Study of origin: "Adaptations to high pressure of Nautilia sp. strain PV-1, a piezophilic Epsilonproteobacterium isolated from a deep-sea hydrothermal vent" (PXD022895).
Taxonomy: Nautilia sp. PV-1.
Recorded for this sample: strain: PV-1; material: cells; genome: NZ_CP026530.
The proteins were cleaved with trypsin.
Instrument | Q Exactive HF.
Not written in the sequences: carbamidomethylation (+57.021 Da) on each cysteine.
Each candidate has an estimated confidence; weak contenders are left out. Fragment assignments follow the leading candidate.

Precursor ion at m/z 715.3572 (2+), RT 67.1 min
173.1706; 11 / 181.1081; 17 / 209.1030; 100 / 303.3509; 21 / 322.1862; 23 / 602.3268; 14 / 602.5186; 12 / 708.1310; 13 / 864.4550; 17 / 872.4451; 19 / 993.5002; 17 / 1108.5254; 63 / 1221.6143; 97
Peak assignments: 181.1081 is a2, 209.1030 is b2, 322.1862 is b3, 602.3268 is y5, 864.4550 is y7, 993.5002 is y8, 1108.5254 is y9, 1221.6143 is y10
Proposed peptide: AHLDEYVIGQER, 90%
Calculated mass: 1428.6997 Da | Precursor error: +0.1 ppm | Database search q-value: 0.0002